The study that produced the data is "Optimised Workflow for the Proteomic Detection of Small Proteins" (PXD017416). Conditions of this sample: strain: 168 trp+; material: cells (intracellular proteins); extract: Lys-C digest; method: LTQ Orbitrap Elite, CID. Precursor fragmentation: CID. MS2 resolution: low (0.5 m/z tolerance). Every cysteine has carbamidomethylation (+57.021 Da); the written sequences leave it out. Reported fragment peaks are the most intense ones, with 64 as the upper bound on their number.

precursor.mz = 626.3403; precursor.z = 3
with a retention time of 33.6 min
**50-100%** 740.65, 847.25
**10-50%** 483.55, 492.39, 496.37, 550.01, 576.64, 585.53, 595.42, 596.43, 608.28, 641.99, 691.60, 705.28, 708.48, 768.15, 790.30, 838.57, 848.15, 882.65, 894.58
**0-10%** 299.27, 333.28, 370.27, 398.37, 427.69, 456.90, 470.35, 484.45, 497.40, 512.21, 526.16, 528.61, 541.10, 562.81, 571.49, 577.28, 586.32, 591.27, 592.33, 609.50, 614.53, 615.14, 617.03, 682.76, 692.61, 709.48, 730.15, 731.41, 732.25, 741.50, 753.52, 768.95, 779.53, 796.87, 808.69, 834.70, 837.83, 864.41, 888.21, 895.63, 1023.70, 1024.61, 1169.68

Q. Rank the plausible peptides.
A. LANVARQTEDAIVYSVK - secure

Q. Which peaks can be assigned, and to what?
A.
333.28,y3
496.37,y4
595.42,y5
708.48,y6
779.53,y7
894.58,y8
1023.70,y9
562.81,y10^2
705.28,y12^2
740.65,y13^2
790.30,y14^2
847.25,y15^2
882.65,y16^2
299.27,b3
398.37,b4
753.52,b7
492.39,b9^2
550.01,b10^2
1169.68,b11
585.53,b11^2
641.99,b12^2
691.60,b13^2
483.55,b9-H2O^2
576.64,b11-H2O^2
370.27,a4
497.40,y4 isotope
596.43,y5 isotope
709.48,y6 isotope
895.63,y8 isotope
1024.61,y9 isotope

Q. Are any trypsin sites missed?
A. Yes, 1; the enzyme did not cut after R6.

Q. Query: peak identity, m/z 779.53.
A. Assignment for m/z 779.53: y7, i.e. the last 7 residues (AIVYSVK), charge 1+.

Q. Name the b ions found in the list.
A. b3, b4, b7, b9, b10, b11, b12 and b13.

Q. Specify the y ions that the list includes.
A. y3, y4, y5, y6, y7, y8, y9, y10, y12, y13, y14, y15 and y16.